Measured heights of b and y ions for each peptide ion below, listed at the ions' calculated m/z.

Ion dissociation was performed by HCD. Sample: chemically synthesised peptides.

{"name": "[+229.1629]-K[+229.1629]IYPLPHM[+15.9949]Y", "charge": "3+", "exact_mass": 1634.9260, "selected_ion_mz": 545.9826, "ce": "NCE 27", "peaks": [[537.360, 999, "b5^2+"], [654.416, 270, "b7^2+"], [432.291, 180, "b3^2+"], [329.117, 120, "y2"], [585.886, 80, "b6^2+"], [563.228, 50, "y4"], [1073.712, 40, "b5"], [350.760, 30, "b2^2+"], [480.818, 30, "b4^2+"], [466.175, 20, "y3"], [773.365, 20, "y6"], [294.218, 10, "b1^2+"], [863.576, 10, "b3"]]}

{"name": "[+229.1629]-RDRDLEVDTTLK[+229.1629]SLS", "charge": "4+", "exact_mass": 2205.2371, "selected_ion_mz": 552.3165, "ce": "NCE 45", "peaks": [[614.828, 999, "b8^2+"], [410.221, 529, "b8^3+"], [386.717, 370, "b4^2+"], [507.780, 350, "b6^2+"], [634.367, 290, "b12^3+"], [663.424, 210, "y4"], [329.203, 200, "b3^2+"], [338.856, 190, "b6^3+"], [557.314, 190, "b7^2+"], [501.298, 140, "b2"], [772.426, 130, "b4"], [258.147, 110, "b4^3+"], [715.875, 110, "b10^2+"], [106.050, 100, "y1"], [219.134, 70, "y2"], [443.259, 70, "b5^2+"], [665.352, 70, "b9^2+"], [776.508, 70, "y5"], [251.153, 50, "b2^2+"], [371.879, 50, "b7^3+"]]}

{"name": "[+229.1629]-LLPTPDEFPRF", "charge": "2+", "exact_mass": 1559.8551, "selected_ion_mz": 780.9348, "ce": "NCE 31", "peaks": [[1105.531, 999, "y9"], [456.338, 909, "b2"], [695.351, 659, "y5"], [343.254, 639, "b1"], [866.518, 450, "b6"], [1218.615, 330, "y10"], [566.309, 250, "y4"], [995.561, 200, "b7"], [654.439, 170, "b4"], [1142.630, 160, "b8"], [907.431, 130, "y7"], [698.395, 110, "b10^2+"], [419.240, 90, "y3"], [1008.479, 40, "y8"], [454.219, 20, "y7^2+"], [553.391, 20, "b3"], [609.811, 20, "y10^2+"], [553.269, 10, "y9^2+"], [810.378, 10, "y6"]]}

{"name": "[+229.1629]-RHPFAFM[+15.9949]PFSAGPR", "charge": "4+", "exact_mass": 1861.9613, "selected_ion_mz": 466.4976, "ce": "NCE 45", "peaks": [[419.748, 999, "b5^2+"], [493.282, 599, "b6^2+"], [487.262, 539, "y5"], [384.229, 529, "b4^2+"], [175.119, 220, "y1"], [400.230, 150, "y4"], [386.271, 130, "b1"], [838.489, 110, "b5"], [329.193, 100, "y3"], [262.169, 80, "b2^2+"], [731.383, 70, "y7"], [310.695, 60, "b3^2+"], [634.331, 60, "y6"], [523.330, 50, "b2"], [272.172, 40, "y2"], [566.800, 30, "b7^2+"], [767.451, 30, "b4"], [985.557, 30, "b6"], [193.639, 20, "b1^2+"], [620.383, 10, "b3"]]}

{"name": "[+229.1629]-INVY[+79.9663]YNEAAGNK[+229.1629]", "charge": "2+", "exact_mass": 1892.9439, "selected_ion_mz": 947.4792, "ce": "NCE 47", "peaks": [[457.297, 999, "b2"], [343.254, 609, "b1"], [556.366, 340, "b3"], [376.276, 270, "y1"], [547.340, 230, "y3"], [618.377, 160, "y4"], [490.319, 100, "y2"], [799.395, 100, "b4"], [689.414, 90, "y5"], [962.459, 30, "b5"], [1076.502, 30, "b6"], [818.457, 20, "y6"], [932.500, 20, "y7"], [1095.563, 10, "y8"]]}

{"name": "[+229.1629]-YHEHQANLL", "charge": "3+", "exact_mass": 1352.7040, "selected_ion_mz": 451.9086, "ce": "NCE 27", "peaks": [[555.270, 999, "b7^2+"], [611.812, 250, "b8^2+"], [498.248, 170, "b6^2+"], [132.102, 150, "y1"], [462.730, 150, "b5^2+"], [398.701, 50, "b4^2+"], [245.186, 40, "y2"], [796.394, 40, "b4"], [659.335, 20, "b3"], [530.292, 10, "b2"]]}

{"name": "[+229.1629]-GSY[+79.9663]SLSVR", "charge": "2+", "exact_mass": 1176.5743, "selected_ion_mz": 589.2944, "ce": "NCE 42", "peaks": [[175.119, 999, "y1"], [704.285, 290, "b4"], [274.187, 180, "y2"], [361.219, 160, "y3"], [817.369, 130, "b5"], [287.192, 110, "b1"], [374.224, 110, "b2"], [617.253, 100, "b3"], [904.401, 70, "b6"], [561.336, 60, "y5"], [474.303, 50, "y4"], [891.397, 40, "y7"], [804.365, 20, "y6"]]}

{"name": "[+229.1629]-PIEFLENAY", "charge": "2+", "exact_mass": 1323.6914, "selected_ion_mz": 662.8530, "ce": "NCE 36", "peaks": [[716.418, 999, "b4"], [569.350, 599, "b3"], [958.545, 529, "b6"], [829.502, 519, "b5"], [182.081, 190, "y1"], [1072.588, 140, "b7"], [440.307, 100, "b2"], [253.118, 70, "y2"]]}

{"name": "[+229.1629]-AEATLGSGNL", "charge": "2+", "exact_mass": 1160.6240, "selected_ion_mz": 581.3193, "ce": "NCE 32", "peaks": [[602.335, 999, "b4"], [715.419, 719, "b5"], [772.440, 579, "b6"], [916.494, 300, "b8"], [859.472, 260, "b7"], [501.287, 220, "b3"], [1030.537, 130, "b9"], [246.145, 120, "y2"], [430.250, 110, "b2"], [132.102, 70, "y1"], [301.207, 50, "b1"]]}